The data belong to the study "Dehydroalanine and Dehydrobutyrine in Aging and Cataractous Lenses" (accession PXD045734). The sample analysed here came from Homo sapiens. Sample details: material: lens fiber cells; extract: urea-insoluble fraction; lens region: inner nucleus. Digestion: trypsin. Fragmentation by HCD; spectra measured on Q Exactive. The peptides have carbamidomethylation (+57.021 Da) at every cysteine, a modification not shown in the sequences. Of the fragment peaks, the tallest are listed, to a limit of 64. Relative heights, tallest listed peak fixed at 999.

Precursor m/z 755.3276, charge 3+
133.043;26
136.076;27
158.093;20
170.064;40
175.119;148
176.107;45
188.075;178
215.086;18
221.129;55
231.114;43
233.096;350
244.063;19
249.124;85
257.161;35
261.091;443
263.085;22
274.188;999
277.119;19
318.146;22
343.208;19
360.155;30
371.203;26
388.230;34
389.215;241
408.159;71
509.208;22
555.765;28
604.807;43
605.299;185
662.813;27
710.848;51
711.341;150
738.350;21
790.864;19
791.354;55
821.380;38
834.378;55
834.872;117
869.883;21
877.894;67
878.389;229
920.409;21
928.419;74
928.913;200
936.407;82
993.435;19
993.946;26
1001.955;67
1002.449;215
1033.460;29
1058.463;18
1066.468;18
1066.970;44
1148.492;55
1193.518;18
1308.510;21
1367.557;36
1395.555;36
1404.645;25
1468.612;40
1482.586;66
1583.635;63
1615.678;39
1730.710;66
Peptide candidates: {"MEFTSSCPN(+0.98)VSERSFDN(+0.98)VR": 0.99}
Mods: deamidation on N9 and deamidation on N17
Formula: C93H142N26O36S2
Backbone bonds with an ion: 14 of 18
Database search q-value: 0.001
Species: Homo sapiens
Peak identities: y1 at 175.119, y2 at 274.188, y3 at 389.215, y6 at 738.350, y9++ at 555.765, y10++ at 605.299, y11++ at 662.813, y12++ at 711.341, y13++ at 791.354, y14++ at 834.872, y15++ at 878.389, y16++ at 928.913, y17++ at 1002.449, y18++ at 1066.970, b2 at 261.091, b3 at 408.159, b4 at 509.208, y1-NH3 at 158.093, y2-NH3 at 257.161, y3-H2O at 371.203, y12-NH3 at 1404.645, y15-NH3++ at 869.883, y16-NH3++ at 920.409, y17-H2O++ at 993.435, y18-NH3++ at 1058.463, a2 at 233.096, internal FT-CO at 221.129, internal FT-H2O at 231.114, internal FT at 249.124, internal EF at 277.119, C(cam) immonium at 133.043